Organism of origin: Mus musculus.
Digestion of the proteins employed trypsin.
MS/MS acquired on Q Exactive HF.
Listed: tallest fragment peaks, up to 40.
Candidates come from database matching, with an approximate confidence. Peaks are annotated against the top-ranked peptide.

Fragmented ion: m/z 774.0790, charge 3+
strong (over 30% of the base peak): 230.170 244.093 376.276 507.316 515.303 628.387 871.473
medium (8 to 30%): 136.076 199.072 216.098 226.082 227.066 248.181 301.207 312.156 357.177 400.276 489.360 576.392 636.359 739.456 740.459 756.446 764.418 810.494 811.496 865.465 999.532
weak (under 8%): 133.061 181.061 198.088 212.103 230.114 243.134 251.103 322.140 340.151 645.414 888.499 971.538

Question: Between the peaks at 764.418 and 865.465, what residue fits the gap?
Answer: The residue mass of threonine (T) is 101.048, which matches the gap of 101.047.

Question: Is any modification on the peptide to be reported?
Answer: Yes, a TMT 6/10/11-plex tag on the N-terminus and a TMT 6/10/11-plex tag on K16.

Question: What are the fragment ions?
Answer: 376.28 (y_1), 507.32 (y_2), 636.36 (y_3), 764.42 (y_4), 865.47 (y_5), 301.21 (b_1), 400.28 (b_2), 515.30 (b_3), 628.39 (b_4), 756.45 (b_5), 871.47 (b_6), 999.53 (b_7), 971.54 (a_7), 198.09 (int. NT-H2O), 212.10 (int. TQ-H2O), 216.10 (int. NT), 230.11 (int. TQ), 244.09 (int. QD), 357.18 (int. DLQ), 230.17 (cleaved tag)

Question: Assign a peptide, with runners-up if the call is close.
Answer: [TMT6plex]-AVDLQDQINTQTQEMK[TMT6plex] [firm, 99%]

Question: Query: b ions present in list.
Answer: b1, b2, b3, b4, b5, b6 and b7.

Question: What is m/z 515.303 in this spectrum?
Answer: The ion at m/z 515.303 is b_3, corresponding to the first 3 residues (AVD), charge 1+.